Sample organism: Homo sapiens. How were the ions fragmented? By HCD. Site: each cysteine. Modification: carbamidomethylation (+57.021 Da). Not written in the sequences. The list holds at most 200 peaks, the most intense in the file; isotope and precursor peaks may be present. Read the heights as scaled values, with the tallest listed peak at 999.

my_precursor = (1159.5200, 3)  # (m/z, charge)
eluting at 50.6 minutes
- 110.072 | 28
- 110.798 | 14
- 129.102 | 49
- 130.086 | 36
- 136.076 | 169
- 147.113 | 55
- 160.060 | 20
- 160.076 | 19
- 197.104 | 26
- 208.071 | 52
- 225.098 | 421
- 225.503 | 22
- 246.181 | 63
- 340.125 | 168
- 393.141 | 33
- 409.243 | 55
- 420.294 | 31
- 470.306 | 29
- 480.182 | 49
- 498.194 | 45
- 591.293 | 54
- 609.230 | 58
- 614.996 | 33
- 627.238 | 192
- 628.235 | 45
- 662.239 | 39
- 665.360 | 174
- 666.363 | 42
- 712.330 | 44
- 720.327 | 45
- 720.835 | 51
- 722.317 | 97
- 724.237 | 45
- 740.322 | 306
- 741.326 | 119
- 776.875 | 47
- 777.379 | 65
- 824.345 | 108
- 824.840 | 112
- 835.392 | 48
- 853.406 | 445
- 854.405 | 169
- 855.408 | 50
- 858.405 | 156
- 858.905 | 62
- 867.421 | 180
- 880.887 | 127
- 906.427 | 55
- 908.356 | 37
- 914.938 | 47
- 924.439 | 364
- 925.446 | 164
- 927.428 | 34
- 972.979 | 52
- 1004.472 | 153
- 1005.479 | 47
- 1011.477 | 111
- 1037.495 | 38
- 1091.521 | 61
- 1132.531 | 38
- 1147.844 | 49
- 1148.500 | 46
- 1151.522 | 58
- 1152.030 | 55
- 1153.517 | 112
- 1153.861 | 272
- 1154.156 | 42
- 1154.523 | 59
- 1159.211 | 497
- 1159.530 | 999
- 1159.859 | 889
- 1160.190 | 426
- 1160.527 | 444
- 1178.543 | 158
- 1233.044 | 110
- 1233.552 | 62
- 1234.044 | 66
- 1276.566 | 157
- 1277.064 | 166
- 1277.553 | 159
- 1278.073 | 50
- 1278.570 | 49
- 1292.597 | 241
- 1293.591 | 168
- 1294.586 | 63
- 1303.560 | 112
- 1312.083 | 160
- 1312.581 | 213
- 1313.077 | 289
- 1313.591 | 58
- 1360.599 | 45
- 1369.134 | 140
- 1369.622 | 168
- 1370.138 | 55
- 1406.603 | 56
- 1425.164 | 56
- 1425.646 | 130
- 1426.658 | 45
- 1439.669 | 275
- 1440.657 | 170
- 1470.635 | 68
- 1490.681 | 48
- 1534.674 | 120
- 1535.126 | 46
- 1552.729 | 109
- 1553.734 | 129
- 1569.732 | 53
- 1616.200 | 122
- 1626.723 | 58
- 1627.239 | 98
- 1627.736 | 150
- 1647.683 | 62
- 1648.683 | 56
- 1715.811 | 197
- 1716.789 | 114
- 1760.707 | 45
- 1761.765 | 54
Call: SHDGTELLASYNDEDIYLFNSSHSDGAQYVK selected as M+1 - fairly confident
PTMs: none
Chemical formula: C151H219N39O56
Calculated monoisotopic mass: 3474.5488 Da
Matched intensity: 57%
Bond coverage: 22 of 30
Taxon: Homo sapiens
Matched peaks:
110.07  Imm-H
129.10  y1-H2O+
130.09  y1-NH3+
136.08  Imm-Y
147.11  y1+
197.10  a2+
225.10  b2+
246.18  y2+
340.13  b3+
393.14  internal YND
409.24  y3+
480.18  b5-H2O+
498.19  b5+
609.23  b6-H2O+
627.24  b6+
665.36  y6+
666.36  y6+ isotope
712.33  a7+
720.33  y13++
720.84  y13++ isotope
722.32  b7-H2O+
740.32  b7+
741.33  b7+ isotope
776.88  y14++
777.38  y14++ isotope
824.35  b15++
824.84  b15++ isotope
835.39  b8-H2O+
853.41  b8+
854.41  b8+ isotope
855.41  b8+ 2nd isotope
858.41  y15++
858.91  y15++ isotope
867.42  y8+
880.89  b16++
906.43  b9-H2O+
914.94  y16++
924.44  b9+
925.45  b9+ isotope
1004.47  y9+
1005.48  y9+ isotope
1011.48  b10+
1091.52  y10+
1151.52  y20++
1152.03  y20++ isotope
1153.52  prec-NH3+++
1153.86  prec-NH3+++ isotope
1178.54  y11+
1233.04  y21++
1233.55  y21++ isotope
1234.04  y21++ 2nd isotope
1276.57  y22++
1277.06  y22++ isotope
1292.60  y12+
1293.59  y12+ isotope
1294.59  y12+ 2nd isotope
1303.56  y23-NH3++
1312.08  y23++
1312.58  y23++ isotope
1313.08  y23++ 2nd isotope
1425.16  y25++
1439.67  y13+
1552.73  y14+
1553.73  y14+ isotope
1647.68  b15+
1648.68  b15+ isotope
1715.81  y15+